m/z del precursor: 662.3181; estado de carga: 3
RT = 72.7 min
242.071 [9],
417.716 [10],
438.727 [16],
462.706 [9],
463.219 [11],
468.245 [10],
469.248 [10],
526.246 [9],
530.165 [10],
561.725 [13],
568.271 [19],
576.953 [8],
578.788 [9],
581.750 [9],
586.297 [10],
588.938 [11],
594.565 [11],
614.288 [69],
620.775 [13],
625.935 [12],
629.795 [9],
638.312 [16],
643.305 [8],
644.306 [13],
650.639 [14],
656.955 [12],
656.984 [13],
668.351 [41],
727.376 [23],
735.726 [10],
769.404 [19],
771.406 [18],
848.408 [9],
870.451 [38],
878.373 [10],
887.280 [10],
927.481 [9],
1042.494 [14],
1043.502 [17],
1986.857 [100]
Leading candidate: DHTLFLTDDGTTSLSSFK
Assignment confidence: good, 90%
Modifications: none | Precursor mass error: -5.1 ppm | Explained intensity: 41% | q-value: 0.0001
Peak labels:
  614.288 b5
  668.351 y6
  870.451 y8
  727.376 b6
  769.404 y7
  1043.502 y10 13C
  1042.494 y10
  620.775 y12-H2O^2
  463.219 b8-H2O^2
  586.297 a5
  468.245 y4
  629.795 y12^2
  927.481 y9

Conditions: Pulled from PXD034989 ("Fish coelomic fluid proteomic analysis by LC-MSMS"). The proteins were cleaved with trypsin. Recorded on timsTOF Pro.